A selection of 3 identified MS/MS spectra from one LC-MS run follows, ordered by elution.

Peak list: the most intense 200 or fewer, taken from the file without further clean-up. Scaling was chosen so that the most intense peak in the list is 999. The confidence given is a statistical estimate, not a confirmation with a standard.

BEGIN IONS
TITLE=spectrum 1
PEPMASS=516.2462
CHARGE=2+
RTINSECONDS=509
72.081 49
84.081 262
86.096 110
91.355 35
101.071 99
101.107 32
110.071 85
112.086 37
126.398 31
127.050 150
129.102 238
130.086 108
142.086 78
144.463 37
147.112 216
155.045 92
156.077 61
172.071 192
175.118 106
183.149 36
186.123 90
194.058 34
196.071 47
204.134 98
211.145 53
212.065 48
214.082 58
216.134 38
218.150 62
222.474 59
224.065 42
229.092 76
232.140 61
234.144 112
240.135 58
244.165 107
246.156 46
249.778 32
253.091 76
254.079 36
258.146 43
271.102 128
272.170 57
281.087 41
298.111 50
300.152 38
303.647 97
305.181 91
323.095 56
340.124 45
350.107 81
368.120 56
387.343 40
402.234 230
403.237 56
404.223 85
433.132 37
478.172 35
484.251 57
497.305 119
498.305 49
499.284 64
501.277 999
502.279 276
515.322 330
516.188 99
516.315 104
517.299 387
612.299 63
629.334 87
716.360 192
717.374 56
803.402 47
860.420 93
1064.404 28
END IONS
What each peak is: 175.12 y1, 246.16 y2, 404.22 y4, 501.28 y5, 629.33 y6, 716.36 y7, 803.40 y8, 860.42 y9, 172.07 b2, 229.09 b3, 484.25 y5-NH3, 155.05 b2-NH3, 212.07 b3-NH3, 298.11 b4-H2O, 101.07 immonium Q, 112.09 immonium R-NH3, 502.28 y5 13C
Candidate: GNGSSQPGTAR
Match probability: 0.99
Modified residues: none | Observed mass: 1030.478 Da

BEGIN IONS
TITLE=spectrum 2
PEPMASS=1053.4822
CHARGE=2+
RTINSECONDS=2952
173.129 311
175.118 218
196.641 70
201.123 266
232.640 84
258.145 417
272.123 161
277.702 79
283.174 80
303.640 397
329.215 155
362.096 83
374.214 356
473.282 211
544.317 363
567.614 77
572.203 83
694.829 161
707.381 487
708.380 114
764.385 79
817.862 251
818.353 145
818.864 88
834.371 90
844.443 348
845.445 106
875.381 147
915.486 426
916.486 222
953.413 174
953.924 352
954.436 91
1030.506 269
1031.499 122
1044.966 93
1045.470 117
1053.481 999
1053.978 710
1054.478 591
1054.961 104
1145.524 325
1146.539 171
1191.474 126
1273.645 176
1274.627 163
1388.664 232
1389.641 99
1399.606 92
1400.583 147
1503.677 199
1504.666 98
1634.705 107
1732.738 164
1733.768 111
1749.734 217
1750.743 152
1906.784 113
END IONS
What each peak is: 175.12 y1, 374.21 y3, 473.28 y4, 544.32 y5, 707.38 y6, 844.44 y7, 915.49 y8, 1030.51 y9, 1145.52 y10, 1273.65 y11, 1388.66 y12, 694.83 y12^2, 1503.68 y13, 1634.71 y14, 817.86 y14^2, 1749.73 y15, 875.38 y15^2, 953.41 y17^2, 201.12 b2, 258.15 b3, 1191.47 b11, 1732.74 b16, 173.13 a2, 1044.97 precursor-NH3^2, 1053.48 precursor^2, 272.12 int(GVD), 708.38 y6 13C, 845.45 y7 13C, 916.49 y8 13C, 1045.47 precursor-NH3^2 13C, 1053.98 precursor^2 13C, 1054.48 precursor^2 13C2, 1750.74 y15 13C
Candidate: SLGVDMDDKDDAHYAVQAR
Match probability: 0.99
Modified residues: none | Observed mass: 2104.950 Da

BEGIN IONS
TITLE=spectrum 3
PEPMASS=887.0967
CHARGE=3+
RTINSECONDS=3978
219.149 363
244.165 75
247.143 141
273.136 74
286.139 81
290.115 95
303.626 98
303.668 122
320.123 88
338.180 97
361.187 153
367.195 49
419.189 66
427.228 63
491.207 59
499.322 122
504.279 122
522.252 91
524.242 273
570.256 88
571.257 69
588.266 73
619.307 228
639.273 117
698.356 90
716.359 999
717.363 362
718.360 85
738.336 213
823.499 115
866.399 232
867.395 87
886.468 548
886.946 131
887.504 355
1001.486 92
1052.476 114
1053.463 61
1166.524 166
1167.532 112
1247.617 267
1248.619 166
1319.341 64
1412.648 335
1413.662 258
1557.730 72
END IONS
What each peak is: 338.18 y2, 524.24 y4, 639.27 y5, 738.34 y6, 866.40 y7, 1052.48 y8, 1166.52 y9, 1412.65 y11, 1247.62 b11, 361.19 int(FVN), 867.40 y7 13C, 1167.53 y9 13C, 1248.62 b11 13C, 1413.66 y11 13C
Candidate: SKM[+15.9949]AIQTQQSKFVNWQVDGEYR
Match probability: 0.90
Modified residues: oxidation on M3 | Observed mass: 2658.268 Da

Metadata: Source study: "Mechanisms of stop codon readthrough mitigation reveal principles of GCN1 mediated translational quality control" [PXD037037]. Organisms in this study: Caenorhabditis elegans and Homo sapiens. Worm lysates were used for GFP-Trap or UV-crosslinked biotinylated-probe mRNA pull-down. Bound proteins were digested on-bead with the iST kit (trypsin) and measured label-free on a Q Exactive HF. Digestion enzyme: trypsin. Note that the data were acquired on Q Exactive HF with HCD fragmentation.